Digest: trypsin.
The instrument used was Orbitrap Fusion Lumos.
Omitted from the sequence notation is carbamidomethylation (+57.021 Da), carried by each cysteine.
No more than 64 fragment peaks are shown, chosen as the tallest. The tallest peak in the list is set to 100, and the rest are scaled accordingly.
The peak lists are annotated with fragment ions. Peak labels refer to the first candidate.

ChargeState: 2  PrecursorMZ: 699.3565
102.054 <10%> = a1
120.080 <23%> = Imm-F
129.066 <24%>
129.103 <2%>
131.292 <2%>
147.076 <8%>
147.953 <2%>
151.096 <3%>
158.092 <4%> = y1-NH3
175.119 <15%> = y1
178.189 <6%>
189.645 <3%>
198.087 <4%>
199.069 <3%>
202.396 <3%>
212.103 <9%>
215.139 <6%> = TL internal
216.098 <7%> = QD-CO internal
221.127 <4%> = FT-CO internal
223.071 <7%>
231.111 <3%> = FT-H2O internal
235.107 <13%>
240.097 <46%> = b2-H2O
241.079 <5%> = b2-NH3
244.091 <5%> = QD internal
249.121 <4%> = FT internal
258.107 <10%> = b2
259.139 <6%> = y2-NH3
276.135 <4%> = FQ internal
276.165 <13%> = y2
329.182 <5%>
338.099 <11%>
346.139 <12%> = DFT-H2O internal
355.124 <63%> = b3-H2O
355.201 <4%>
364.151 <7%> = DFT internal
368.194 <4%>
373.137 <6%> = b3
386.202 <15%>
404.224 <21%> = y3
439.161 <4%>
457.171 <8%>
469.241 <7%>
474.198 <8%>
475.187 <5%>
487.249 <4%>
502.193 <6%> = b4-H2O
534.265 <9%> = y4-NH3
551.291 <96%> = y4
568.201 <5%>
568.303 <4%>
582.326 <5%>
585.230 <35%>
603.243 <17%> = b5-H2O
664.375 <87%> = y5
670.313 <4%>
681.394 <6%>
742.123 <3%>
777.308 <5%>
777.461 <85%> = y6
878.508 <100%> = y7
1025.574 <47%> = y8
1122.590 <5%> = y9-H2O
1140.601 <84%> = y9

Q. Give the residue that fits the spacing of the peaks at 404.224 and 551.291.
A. The two peaks differ by 147.067; this matches phenylalanine (F), residue mass 147.068.

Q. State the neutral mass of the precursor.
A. Applying (m/z − 1.00728) × 2 yields 1396.698 Da.

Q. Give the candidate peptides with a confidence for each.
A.
1) EQDFTLIFQTR, 99%

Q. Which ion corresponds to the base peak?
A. That's y7 at m/z 878.508, in other words the last 7 residues (TLIFQTR), charge 1+.

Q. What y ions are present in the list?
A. y1, y2, y3, y4, y5, y6, y7, y8 and y9.

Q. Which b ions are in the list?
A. b2 and b3.